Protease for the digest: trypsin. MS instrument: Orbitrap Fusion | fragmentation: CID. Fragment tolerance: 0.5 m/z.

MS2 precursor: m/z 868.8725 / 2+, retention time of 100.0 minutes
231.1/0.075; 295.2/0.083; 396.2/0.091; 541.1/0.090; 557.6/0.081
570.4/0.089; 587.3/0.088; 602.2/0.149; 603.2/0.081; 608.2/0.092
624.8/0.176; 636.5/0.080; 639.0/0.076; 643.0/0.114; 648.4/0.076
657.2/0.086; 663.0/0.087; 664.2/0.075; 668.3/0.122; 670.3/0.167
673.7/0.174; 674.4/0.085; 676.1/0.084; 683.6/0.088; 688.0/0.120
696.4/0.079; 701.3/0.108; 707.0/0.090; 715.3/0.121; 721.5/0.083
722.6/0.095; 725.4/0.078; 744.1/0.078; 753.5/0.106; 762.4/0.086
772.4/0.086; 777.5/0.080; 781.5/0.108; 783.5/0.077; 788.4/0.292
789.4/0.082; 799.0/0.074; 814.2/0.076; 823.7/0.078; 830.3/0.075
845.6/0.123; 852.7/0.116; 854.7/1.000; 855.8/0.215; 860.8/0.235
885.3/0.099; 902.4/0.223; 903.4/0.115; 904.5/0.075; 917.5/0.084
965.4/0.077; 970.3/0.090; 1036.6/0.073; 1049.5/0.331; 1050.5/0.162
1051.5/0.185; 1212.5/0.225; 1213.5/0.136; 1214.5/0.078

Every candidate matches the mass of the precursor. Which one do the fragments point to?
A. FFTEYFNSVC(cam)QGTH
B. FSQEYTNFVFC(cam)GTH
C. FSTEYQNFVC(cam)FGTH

A, sequence FFTEYFNSVC(cam)QGTH.

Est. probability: 99%
Marked peaks: 1049.5 -> y9; 788.4 -> y7; 1212.5 -> y10; 902.4 -> y8; 670.3 -> b5-18; 1050.5 -> y9 13C; 602.2 -> y5; 1213.5 -> y10 13C; 903.4 -> y8 13C; 701.3 -> y6; 885.3 -> y8-17; 396.2 -> b3; 295.2 -> b2; 789.4 -> y7 13C; 1036.6 -> b8